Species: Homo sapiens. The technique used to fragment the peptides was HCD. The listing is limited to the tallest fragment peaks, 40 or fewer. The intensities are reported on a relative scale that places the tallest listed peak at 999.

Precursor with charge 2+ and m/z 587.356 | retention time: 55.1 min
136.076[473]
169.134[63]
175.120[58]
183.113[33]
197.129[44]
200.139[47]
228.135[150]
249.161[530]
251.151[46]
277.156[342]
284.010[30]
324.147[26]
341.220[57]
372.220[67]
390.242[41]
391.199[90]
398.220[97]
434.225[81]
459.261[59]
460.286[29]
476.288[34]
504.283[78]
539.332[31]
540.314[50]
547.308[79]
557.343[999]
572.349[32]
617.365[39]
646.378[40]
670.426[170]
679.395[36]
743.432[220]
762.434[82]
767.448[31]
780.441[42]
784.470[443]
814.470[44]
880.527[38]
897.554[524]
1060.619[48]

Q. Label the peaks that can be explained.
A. [(136.076, "Imm-Y"), (175.120, "y1+"), (200.139, "internal-LN-CO"), (228.135, "internal-LN"), (249.161, "a2+"), (277.156, "b2+"), (341.220, "internal-LNI"), (390.242, "b3+"), (391.199, "internal-YLN"), (460.286, "y4+"), (476.288, "a4+"), (504.283, "b4+"), (539.332, "y5-H2O+"), (540.314, "y5-NH3+"), (557.343, "y5+"), (617.365, "b5+"), (670.426, "y6+"), (767.448, "y7-NH3+"), (784.470, "y7+"), (880.527, "y8-NH3+"), (897.554, "y8+"), (1060.619, "y9+")]

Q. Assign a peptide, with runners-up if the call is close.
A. LYLNIPTIAR (very high, 99%)